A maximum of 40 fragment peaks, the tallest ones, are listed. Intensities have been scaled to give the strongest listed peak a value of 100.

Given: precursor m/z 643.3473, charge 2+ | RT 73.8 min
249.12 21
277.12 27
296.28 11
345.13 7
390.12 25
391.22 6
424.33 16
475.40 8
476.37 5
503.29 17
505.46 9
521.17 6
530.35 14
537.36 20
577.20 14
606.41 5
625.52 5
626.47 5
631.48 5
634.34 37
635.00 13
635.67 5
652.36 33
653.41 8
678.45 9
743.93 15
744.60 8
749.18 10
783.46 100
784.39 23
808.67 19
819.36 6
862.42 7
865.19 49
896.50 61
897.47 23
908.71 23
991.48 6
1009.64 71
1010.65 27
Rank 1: YLLLMDLQDR[Label:13C(6)]
Confidence in the match: 99%
Other possibilities: none found
Modifications: a heavy SILAC label on R10; Precursor error: -3.3 ppm; Bond coverage: 7 of 9; Precursor neutral mass: 1284.680 Da; Stretches of unproven order: Y1-L2, D9-R10
Assignments:
296.28  y2
424.33  y3
537.36  y4
652.36  y5
783.46  y6
896.50  y7
1009.64  y8
505.46  y8++
277.12  b2
390.12  b3
503.29  b4
749.18  b6
862.42  b7
991.48  y8-H2O
249.12  a2
475.40  a4
606.41  a5
391.22  b3 13C
653.41  y5 13C
784.39  y6 13C
897.47  y7 13C
1010.65  y8 13C

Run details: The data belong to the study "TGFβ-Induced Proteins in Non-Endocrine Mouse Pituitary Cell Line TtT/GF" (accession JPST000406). This sample is of Mus musculus origin. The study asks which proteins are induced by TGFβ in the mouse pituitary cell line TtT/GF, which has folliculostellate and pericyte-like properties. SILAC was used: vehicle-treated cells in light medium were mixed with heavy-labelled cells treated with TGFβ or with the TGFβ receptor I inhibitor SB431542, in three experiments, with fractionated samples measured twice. Conditions of this sample: strain: TtT/GF; material: cultured cells; silac mix: vehicle (light) and TGFβ (heavy); fraction: fraction 3. Proteolysis was carried out with trypsin. MS/MS acquired on LTQ Orbitrap. Expect fragment mass errors of up to 0.5 m/z.